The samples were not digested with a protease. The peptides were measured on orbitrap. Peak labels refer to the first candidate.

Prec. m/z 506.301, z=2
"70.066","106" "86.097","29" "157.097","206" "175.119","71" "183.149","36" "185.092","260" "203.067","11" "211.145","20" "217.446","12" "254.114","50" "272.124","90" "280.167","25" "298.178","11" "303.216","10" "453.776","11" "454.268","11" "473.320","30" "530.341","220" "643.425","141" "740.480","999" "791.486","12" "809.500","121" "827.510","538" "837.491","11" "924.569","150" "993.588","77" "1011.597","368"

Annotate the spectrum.
70.066 → immonium P
86.097 → immonium L/I
157.097 → a2
175.119 → y1
183.149 → int(PL-28)
185.092 → b2
211.145 → int(PL)
254.114 → b3-18
272.124 → b3
280.167 → int(SPL-18)
298.178 → int(SPL)
303.216 → y2
453.776 → y9-18^2
454.268 → y9-17^2
473.320 → y4
530.341 → y5
643.425 → y6
740.480 → y7
809.500 → y8-18
827.510 → y8
837.491 → b9
924.569 → y9
1011.597 → prec

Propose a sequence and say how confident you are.
SPSPLGGIKR
Chance of being right: 0.99

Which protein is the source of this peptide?
5'-3' exoribonuclease 2 (XRN2, Q9H0D6), residues 485 to 494.

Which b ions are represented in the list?
b2, b3 and b9.

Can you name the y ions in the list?
y1, y2, y4, y5, y6, y7, y8 and y9.

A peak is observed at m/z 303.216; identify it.
Ion y2 is the peak at m/z 303.216: the last 2 residues (KR), charge 1+.